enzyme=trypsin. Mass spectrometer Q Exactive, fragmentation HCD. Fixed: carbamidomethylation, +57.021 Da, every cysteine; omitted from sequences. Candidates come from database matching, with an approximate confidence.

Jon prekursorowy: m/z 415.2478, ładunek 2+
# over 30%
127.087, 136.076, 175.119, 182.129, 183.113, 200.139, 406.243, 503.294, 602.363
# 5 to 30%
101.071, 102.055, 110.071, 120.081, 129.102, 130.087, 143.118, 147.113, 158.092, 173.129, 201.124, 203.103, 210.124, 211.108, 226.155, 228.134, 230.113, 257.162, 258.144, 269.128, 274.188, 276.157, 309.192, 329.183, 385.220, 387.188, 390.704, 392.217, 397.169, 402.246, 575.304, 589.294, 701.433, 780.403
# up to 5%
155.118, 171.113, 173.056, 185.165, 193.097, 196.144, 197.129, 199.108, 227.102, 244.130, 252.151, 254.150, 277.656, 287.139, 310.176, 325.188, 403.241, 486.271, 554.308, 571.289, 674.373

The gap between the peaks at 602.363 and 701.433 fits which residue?
The spacing of 99.070 matches valine (V), whose residue mass is 99.068.

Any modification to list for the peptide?
No, there is none to report.

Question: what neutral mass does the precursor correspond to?
828.481 Da, found by subtracting 1.00728 from the m/z and multiplying the difference by 2.

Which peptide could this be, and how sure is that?
* QVVTQVR (99%)

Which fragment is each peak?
{"175.12": "y1", "274.19": "y2", "402.25": "y3", "503.29": "y4", "252.15": "y4++", "602.36": "y5", "701.43": "y6", "228.13": "b2", "158.09": "y1-NH3", "257.16": "y2-NH3", "385.22": "y3-NH3", "486.27": "y4-NH3", "210.12": "b2-H2O", "211.11": "b2-NH3", "309.19": "b3-H2O", "310.18": "b3-NH3", "101.07": "a1", "200.14": "a2", "406.24": "precursor-H2O++", "173.13": "internal VT-CO", "183.11": "internal VT-H2O", "201.12": "internal VT", "230.11": "internal TQ", "329.18": "internal VTQ"}

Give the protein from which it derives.
Cathepsin O (CTSO, P43234, Homo sapiens), residues 118 to 124.

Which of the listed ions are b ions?
b2.

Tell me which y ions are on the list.
y1, y2, y3, y4, y5 and y6.

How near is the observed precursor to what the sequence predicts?
-0.8 ppm, based on a calculated m/z of 415.2482.